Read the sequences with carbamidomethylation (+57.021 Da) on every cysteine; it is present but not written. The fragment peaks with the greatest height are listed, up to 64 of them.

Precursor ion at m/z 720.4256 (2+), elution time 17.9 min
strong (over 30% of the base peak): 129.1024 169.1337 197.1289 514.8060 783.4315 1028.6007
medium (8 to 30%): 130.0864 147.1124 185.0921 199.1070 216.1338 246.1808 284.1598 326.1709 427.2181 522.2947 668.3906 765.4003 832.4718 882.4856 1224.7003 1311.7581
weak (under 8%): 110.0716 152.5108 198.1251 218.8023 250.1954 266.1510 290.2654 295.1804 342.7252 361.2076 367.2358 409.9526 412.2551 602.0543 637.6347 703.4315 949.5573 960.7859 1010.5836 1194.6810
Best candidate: KSPVPVETLKDVK
Assignment confidence: 99%
Chemical formula: C65H114N16O20
Calculated monoisotopic mass: 1438.8395 Da
Source protein: Leucine-rich repeat flightless-interacting protein 1 (LRRFIP1, Q32MZ4)
Residues: 580-592
Protein's organism: Homo sapiens
Observed mass: 1438.837 Da
Annotated peaks:
* 129.1024 = y1-18
* 130.0864 = y1-17
* 147.1124 = y1
* 169.1337 = int(PV-28)
* 185.0921 = int(SP)
* 197.1289 = int(PV)
* 198.1251 = b2-18
* 199.1070 = b2-17
* 216.1338 = b2
* 246.1808 = y2
* 266.1510 = int(SPV-18)
* 284.1598 = int(SPV)
* 295.1804 = b3-18
* 326.1709 = int(PVE)
* 361.2076 = y3
* 412.2551 = b4
* 427.2181 = int(PVET)
* 514.8060 = y9^2
* 522.2947 = int(PVPVE)
* 703.4315 = y6
* 832.4718 = y7
* 1010.5836 = y9-18
* 1028.6007 = y9
* 1194.6810 = b11
* 1224.7003 = y11
* 1311.7581 = y12

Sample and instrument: Sample species: Homo sapiens. Sample conditions: strain: HCT116; material: cultured cells; extract: cytoplasmic fraction; treatment: untreated; method: shotgun LC-MS/MS, Q Exactive. The protease used was trypsin. Precursors were fragmented using HCD.